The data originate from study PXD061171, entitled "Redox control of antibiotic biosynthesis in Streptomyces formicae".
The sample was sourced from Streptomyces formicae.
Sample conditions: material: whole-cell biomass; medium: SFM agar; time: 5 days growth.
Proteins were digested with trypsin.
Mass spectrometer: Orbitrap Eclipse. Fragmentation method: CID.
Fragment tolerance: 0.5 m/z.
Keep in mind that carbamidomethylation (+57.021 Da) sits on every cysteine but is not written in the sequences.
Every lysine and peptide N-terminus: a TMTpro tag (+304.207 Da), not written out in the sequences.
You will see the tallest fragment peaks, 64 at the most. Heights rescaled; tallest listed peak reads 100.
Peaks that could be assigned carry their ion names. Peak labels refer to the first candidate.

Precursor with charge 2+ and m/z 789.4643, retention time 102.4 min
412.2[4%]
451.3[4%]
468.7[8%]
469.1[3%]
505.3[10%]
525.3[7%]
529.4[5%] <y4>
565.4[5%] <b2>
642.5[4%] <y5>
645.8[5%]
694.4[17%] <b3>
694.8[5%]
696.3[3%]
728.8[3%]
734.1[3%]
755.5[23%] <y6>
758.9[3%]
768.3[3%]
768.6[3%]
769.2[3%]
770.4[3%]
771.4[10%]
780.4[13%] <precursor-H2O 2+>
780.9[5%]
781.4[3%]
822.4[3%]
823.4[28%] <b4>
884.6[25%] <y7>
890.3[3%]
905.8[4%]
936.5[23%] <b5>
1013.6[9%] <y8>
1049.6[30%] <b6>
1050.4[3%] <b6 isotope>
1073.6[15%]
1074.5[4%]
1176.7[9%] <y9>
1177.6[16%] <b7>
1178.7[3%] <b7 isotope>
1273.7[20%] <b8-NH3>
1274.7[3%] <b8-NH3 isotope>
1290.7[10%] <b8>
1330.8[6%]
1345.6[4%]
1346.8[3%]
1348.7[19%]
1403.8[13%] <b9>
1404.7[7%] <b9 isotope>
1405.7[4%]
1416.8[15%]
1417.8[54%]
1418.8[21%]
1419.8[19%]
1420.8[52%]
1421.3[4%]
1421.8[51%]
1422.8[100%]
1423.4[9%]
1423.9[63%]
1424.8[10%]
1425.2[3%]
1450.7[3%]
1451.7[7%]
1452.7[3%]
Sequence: PYEELIQLIR
Confidence in the match: 99%
Modified residues: only the fixed ones
Formula: C67[13C]7H121N15[15N]2O20
Calculated monoisotopic mass: 1576.9149 Da
Precursor mass error: -0.6 ppm
Matched intensity: 32%
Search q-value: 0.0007
Measured neutral mass: 1576.914 Da
Residues whose order the peaks leave open: none